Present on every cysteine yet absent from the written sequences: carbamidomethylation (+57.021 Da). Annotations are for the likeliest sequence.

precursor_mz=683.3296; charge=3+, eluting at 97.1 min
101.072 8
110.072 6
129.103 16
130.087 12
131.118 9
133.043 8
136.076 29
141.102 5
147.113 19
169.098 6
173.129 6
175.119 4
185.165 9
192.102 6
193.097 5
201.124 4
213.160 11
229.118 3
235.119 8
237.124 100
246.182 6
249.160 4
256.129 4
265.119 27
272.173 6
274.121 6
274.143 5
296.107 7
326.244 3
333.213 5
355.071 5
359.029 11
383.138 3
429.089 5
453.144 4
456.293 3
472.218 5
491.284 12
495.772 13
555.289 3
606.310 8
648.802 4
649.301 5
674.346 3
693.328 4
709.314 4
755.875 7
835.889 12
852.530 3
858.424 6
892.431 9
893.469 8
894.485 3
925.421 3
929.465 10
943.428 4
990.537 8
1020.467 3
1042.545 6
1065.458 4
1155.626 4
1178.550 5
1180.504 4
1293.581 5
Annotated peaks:
ion	m/z
y1 +K	147.113
y2 +V	246.182
y3 +S	333.213
y5 +GT	491.284
y6 +N(+0.98)	606.310
y12^2+	674.346
y13^2+ +Y	755.875
y14^2+ +C	835.889
y15^2+ +L	892.431
b2 +TY	265.119
y1-H2O	129.103
y1-NH3	130.087
a2	237.124
internal-EV-CO	201.124
internal-EV	229.118
internal-LC	274.121
internal-CYE	453.144
imm C(cam)	133.043
imm Y	136.076
Proposed peptide: TYLCYEVERLDN(+0.98)GTSVK [0.99]
Mods: deamidation on N12
Formula: C88H138N22O32S
Calculated monoisotopic mass: 2046.9568 Da
Error: +5.0 ppm
Bonds covered: 9 of 16
Source protein: DNA dC->dU-editing enzyme APOBEC-3A (APOBEC3A, P31941)
Location: 31-47
Observed mass: 2046.967 Da
Residues whose order the peaks leave open: T1-Y2, E6-D11, G13-T14

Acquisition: In terms of species, the sample is from Homo sapiens. Sample conditions: material: peripheral blood mononuclear cells; treatment: inflammatory stimulation; extract: cytoplasmic protein fraction; method: Q Exactive, shotgun LC-MS/MS. Proteolytic enzyme: trypsin. The fragments were produced by HCD.